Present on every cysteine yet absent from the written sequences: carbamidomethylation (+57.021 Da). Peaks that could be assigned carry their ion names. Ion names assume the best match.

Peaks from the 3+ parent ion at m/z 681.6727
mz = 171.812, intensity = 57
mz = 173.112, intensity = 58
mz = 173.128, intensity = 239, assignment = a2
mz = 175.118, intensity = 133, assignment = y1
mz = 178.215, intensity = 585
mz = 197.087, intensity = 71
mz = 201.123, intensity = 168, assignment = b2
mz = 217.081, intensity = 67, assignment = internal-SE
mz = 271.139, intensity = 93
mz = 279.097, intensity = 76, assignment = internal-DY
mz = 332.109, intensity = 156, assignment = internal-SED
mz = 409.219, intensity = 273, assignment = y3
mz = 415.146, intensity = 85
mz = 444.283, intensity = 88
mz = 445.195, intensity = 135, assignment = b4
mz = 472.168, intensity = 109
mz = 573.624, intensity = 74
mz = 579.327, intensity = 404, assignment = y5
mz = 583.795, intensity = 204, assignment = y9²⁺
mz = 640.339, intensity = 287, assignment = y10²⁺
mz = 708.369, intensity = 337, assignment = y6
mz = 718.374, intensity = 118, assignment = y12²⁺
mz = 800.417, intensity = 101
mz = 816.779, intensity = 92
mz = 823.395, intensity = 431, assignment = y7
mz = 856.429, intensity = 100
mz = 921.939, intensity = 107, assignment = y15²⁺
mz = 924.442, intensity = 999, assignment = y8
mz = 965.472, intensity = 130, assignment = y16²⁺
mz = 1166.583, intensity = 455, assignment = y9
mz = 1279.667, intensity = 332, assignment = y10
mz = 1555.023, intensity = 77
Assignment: LSEDYGVLK(gg)TDEGIAYR, 0.99
Elemental formula: C89H139N23O32; Mass error: +0.3 ppm; Cleavages seen: 12 of 16

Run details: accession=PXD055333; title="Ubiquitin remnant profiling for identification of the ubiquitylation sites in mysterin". Organism(s): Homo sapiens. Sample details: strain: HEK293T; material: cells; genotype: mysterin ATPase mutant (K2426A/K2775A) overexpression; extract: K-ε-GG ubiquitin remnant peptide enrichment. Digestion of the proteins employed trypsin. Instrument: Orbitrap Fusion Lumos; fragmentation: HCD.